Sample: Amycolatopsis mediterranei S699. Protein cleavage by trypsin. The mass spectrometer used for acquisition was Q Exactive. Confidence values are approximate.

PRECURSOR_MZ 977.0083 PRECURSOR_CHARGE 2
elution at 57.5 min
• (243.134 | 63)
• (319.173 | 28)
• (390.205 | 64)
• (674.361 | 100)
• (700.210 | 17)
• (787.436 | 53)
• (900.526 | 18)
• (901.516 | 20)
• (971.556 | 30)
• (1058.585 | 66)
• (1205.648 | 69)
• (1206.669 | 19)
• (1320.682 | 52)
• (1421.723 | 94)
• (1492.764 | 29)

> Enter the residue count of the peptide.
Residue count: 19.

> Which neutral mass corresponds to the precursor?
First m/z − 1.00728, then × 2: 1952.002 Da.

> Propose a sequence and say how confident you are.
LEFAATDFSALLGQVASGR (99%)

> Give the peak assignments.
243.134 (b2), 319.173 (y3), 390.205 (b3), 674.361 (y7), 787.436 (y8), 900.526 (y9), 971.556 (y10), 1058.585 (y11), 1205.648 (y12), 1320.682 (y13), 1421.723 (y14), 1492.764 (y15)

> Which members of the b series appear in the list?
b2 and b3.

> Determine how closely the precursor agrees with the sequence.
Calculated m/z 977.0074 implies an error of +0.9 ppm.

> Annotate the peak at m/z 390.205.
Peak m/z 390.205 -> b3: the first 3 residues (LEF), charge 1+.